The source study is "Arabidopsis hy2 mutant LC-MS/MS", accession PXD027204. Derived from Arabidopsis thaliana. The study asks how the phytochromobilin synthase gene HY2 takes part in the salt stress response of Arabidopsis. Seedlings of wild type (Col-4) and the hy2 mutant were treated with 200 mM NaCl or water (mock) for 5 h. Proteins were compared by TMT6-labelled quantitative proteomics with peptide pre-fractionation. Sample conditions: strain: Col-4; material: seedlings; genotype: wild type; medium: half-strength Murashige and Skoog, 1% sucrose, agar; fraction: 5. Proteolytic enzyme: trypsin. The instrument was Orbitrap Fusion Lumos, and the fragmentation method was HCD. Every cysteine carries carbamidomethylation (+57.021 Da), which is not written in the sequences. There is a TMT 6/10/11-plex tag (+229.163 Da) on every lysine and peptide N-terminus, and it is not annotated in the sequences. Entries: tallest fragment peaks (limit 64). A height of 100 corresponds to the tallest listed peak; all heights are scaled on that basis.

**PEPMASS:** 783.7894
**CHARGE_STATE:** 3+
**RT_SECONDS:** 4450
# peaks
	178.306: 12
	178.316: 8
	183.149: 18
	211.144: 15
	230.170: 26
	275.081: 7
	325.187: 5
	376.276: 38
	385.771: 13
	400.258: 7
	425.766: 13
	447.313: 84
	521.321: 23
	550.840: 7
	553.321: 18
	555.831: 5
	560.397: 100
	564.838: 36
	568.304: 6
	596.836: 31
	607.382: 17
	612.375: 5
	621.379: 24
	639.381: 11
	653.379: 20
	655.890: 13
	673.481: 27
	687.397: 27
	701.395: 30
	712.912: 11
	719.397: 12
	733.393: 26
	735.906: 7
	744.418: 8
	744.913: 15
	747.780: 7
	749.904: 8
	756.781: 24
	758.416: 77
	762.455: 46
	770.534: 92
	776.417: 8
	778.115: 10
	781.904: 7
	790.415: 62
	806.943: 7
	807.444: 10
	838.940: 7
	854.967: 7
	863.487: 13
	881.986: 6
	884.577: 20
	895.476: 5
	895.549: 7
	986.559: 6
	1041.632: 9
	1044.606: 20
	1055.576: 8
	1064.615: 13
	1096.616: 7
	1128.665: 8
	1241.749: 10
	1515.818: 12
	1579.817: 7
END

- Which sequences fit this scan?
  M[Oxidation]KELESICNPIIAK
Estimated probability: 0.99
Not ruled out: none in contention

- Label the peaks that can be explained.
  - int PI-CO, 183.149
- int PI, 211.144
- whole tag, 230.170
- int CN, 275.081
- int NPI, 325.187
- y1, 376.276
- y5(2+), 385.771
- y2, 447.313
- b5(2+), 553.321
- y3, 560.397
- b6(2+), 596.836
- b7(2+), 653.379
- y4, 673.481
- b8(2+), 733.393
- precursor-CH4SO(3+), 762.455
- y5, 770.534
- precursor-NH3(3+), 778.115
- b9-NH3(2+), 781.904
- b9(2+), 790.415
- b10(2+), 838.940
- y6, 884.577
- b11(2+), 895.476
- b5-CH4SO, 1041.632
- y7, 1044.606
- b6-CH4SO, 1128.665
- b7-CH4SO, 1241.749
- b9-CH4SO, 1515.818
- b9, 1579.817

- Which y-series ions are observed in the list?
  y1, y2, y3, y4, y5, y6 and y7.

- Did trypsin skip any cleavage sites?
  Missed after K2; count 1.

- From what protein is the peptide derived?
  Heat shock 70 kDa protein 3 (HSP70-3, O65719), residues 602 to 615 (other genes whose proteins hold it: 2).